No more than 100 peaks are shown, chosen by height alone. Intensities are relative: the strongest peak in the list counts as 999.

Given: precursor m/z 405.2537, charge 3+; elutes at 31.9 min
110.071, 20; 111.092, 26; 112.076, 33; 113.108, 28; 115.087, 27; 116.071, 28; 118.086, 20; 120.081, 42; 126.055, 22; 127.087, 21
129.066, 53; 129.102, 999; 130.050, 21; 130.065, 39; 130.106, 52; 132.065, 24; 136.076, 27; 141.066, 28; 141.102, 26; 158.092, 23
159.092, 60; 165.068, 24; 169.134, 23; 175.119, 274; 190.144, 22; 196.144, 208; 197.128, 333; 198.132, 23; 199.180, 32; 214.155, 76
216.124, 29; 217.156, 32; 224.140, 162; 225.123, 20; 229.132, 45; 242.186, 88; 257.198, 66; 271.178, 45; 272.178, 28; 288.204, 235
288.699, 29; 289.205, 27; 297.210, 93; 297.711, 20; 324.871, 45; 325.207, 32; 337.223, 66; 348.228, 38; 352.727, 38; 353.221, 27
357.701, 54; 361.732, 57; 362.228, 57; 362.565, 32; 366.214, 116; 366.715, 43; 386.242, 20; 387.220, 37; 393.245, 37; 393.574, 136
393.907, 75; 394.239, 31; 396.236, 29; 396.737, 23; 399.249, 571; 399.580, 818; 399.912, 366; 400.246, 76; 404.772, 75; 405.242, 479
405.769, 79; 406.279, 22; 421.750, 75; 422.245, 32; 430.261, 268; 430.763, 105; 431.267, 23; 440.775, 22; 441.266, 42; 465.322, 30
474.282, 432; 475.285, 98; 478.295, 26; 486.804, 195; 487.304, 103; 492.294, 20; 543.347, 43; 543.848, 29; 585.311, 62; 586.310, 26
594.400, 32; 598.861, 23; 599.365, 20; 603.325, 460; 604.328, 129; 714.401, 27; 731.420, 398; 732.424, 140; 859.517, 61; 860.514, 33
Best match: QLLKKEWLR (prob. 0.99)
PTMs: none
Formula: C57H96N16O13
Precursor mass error: +4.1 ppm
Explained intensity: 64%
Bonds covered: 8 of 8
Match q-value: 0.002
Taxon: Homo sapiens
Residues whose order the peaks leave open: none
Interpreted peaks:
399.580  parent-NH3^3
399.249  parent-H2O^3
603.325  y4
474.282  y3
731.420  y5
399.912  parent-NH3^3 M+1
175.119  y1
430.261  y6^2
288.204  y2
486.804  y7^2
224.140  b2-H2O
732.424  y5 M+1
604.328  y4 M+1
366.214  y5^2
430.763  y6^2 M+1
487.304  y7^2 M+1
475.285  y3 M+1
297.210  b5-H2O^2
242.186  int LK
400.246  parent-NH3^3 M+2
214.155  a2
421.750  y6-NH3^2
337.223  b3-H2O
257.198  int KK
585.311  y4-H2O
859.517  y6
159.092  W immonium
362.228  b6-NH3^2
361.732  b6-H2O^2
357.701  y5-NH3^2
229.132  y3-NH3^2
271.178  y2-NH3
324.871  y7^3
366.715  y5^2 M+1
543.347  y8^2
860.514  y6 M+1
594.400  b5-NH3
362.565  y8^3
325.207  y7^3 M+1
465.322  b4-H2O
543.848  y8^2 M+1
289.205  y2 M+1
714.401  y5-NH3
478.295  y7-NH3^2
586.310  y4-H2O M+1
158.092  y1-NH3
431.267  y6^2 M+2
225.123  b2-NH3
297.711  b5-H2O^2 M+1
386.242  int KKE

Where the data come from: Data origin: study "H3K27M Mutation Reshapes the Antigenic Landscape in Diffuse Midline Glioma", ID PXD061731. The sample derives from Homo sapiens. Experimental condition: strain: BT245; material: cells; genotype: H3K27M knockout (mutant H3F3A allele disrupted); health: diffuse midline glioma, H3K27-altered; treatment: untreated; medium: tumour stem medium; extract: HLA class I immunoprecipitation (W6/32). No protease digestion was performed before the peptides were measured. Instrument = Orbitrap Exploris 480; fragmentation = HCD.